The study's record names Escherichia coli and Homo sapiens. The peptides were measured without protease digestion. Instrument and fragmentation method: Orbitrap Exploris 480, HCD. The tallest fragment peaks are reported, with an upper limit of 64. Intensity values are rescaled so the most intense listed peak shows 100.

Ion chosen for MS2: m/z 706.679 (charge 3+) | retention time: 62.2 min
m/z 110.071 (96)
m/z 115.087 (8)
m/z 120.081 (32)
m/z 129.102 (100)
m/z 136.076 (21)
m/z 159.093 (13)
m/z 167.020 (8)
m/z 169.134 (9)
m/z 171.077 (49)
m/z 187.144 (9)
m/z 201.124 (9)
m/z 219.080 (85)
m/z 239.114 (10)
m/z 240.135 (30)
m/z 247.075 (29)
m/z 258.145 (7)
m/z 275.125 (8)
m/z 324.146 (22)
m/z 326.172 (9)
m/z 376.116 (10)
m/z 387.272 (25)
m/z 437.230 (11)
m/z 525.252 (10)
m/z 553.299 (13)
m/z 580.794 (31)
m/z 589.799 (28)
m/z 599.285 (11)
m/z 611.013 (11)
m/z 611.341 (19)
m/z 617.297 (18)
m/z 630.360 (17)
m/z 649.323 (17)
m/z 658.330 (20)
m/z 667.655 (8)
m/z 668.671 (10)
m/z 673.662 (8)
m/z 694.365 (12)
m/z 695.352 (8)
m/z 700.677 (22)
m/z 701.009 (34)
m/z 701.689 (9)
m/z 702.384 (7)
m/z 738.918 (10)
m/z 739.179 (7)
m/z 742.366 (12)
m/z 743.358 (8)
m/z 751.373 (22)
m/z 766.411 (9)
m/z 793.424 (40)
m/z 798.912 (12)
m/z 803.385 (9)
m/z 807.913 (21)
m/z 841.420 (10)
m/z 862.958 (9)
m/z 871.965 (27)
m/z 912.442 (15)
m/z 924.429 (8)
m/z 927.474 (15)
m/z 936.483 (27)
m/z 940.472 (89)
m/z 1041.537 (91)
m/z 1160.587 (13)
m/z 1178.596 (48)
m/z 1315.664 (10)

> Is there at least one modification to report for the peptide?
The answer is no.

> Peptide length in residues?
Length: 16 residues.

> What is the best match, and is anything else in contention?
DMEKIWHHTFYNELRV [confident]

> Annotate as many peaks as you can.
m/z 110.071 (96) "H immonium"
m/z 115.087 (8) "?"
m/z 120.081 (32) "F immonium"
m/z 129.102 (100) "?"
m/z 136.076 (21) "Y immonium"
m/z 159.093 (13) "W immonium"
m/z 167.020 (8) "?"
m/z 169.134 (9) "?"
m/z 171.077 (49) "?"
m/z 187.144 (9) "?"
m/z 201.124 (9) "?"
m/z 219.080 (85) "a2"
m/z 239.114 (10) "HT internal"
m/z 240.135 (30) "EK-H2O internal"
m/z 247.075 (29) "b2"
m/z 258.145 (7) "EK internal"
m/z 275.125 (8) "HH internal"
m/z 324.146 (22) "WH internal"
m/z 326.172 (9) "?"
m/z 376.116 (10) "b3"
m/z 387.272 (25) "y3"
m/z 437.230 (11) "IWH internal"
m/z 525.252 (10) "?"
m/z 553.299 (13) "?"
m/z 580.794 (31) "y9-H2O 2+"
m/z 589.799 (28) "y9 2+"
m/z 599.285 (11) "b5-H2O"
m/z 611.013 (11) "?"
m/z 611.341 (19) "?"
m/z 617.297 (18) "b5"
m/z 630.360 (17) "y5"
m/z 649.323 (17) "y10-H2O 2+"
m/z 658.330 (20) "y10 2+"
m/z 667.655 (8) "?"
m/z 668.671 (10) "?"
m/z 673.662 (8) "?"
m/z 694.365 (12) "?"
m/z 695.352 (8) "?"
m/z 700.677 (22) "prec-H2O 3+"
m/z 701.009 (34) "prec-NH3 3+"
m/z 701.689 (9) "?"
m/z 702.384 (7) "?"
m/z 738.918 (10) "?"
m/z 739.179 (7) "?"
m/z 742.366 (12) "y11-H2O 2+"
m/z 743.358 (8) "?"
m/z 751.373 (22) "y11 2+"
m/z 766.411 (9) "?"
m/z 793.424 (40) "y6"
m/z 798.912 (12) "y12-H2O 2+"
m/z 803.385 (9) "b6"
m/z 807.913 (21) "y12 2+"
m/z 841.420 (10) "?"
m/z 862.958 (9) "y13-H2O 2+"
m/z 871.965 (27) "y13 2+"
m/z 912.442 (15) "?"
m/z 924.429 (8) "?"
m/z 927.474 (15) "y14-H2O 2+"
m/z 936.483 (27) "y14 2+"
m/z 940.472 (89) "?"
m/z 1041.537 (91) "y8"
m/z 1160.587 (13) "y9-H2O"
m/z 1178.596 (48) "y9"
m/z 1315.664 (10) "y10"

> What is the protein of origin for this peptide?
Actin, cytoplasmic 2 (ACTG1, P63261, Homo sapiens), residues 81 to 96; the same sequence is also encoded elsewhere (other genes: 8).